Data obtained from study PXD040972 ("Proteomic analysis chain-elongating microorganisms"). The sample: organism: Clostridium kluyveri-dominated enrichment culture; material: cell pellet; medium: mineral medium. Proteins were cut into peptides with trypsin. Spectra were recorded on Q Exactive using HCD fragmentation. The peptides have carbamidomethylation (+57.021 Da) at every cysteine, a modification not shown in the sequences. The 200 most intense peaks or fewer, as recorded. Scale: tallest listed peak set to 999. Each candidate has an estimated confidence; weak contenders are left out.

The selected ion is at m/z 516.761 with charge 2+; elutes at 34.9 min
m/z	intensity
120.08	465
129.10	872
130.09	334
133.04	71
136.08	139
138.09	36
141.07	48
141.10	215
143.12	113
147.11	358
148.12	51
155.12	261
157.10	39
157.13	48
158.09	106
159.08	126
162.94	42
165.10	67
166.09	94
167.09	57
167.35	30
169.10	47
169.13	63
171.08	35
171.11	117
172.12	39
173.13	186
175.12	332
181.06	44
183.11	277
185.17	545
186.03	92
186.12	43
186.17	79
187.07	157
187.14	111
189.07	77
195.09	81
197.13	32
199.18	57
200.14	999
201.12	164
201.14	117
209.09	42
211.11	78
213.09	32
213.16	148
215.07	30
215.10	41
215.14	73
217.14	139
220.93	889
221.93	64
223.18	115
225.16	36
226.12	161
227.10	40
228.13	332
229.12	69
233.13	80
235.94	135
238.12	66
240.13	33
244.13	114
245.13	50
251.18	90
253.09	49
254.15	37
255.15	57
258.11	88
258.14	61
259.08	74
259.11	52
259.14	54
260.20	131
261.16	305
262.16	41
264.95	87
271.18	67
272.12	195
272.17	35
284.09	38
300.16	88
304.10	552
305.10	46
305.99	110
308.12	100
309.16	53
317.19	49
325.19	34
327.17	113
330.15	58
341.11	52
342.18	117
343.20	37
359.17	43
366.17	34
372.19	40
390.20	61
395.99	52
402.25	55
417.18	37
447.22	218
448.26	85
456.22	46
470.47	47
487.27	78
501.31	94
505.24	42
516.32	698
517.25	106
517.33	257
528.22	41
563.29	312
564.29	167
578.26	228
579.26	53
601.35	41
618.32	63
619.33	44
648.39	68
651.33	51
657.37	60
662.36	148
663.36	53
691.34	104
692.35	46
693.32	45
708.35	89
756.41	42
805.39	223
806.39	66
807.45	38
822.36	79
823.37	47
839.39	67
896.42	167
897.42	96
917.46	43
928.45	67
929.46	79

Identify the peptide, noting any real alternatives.
1. NINIMGENK: confident

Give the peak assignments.
* 147.11 = y1
* 261.16 = y2
* 390.20 = y3
* 447.22 = y4
* 578.26 = y5
* 691.34 = y6
* 805.39 = y7
* 228.13 = b2
* 342.18 = b3
* 129.10 = y1-H2O
* 130.09 = y1-NH3
* 244.13 = y2-NH3
* 372.19 = y3-H2O
* 211.11 = b2-NH3
* 200.14 = a2
* 359.17 = internal NIM
* 148.12 = y1 iso1
* 201.14 = a2 iso1
* 262.16 = y2 iso1
* 579.26 = y5 iso1
* 806.39 = y7 iso1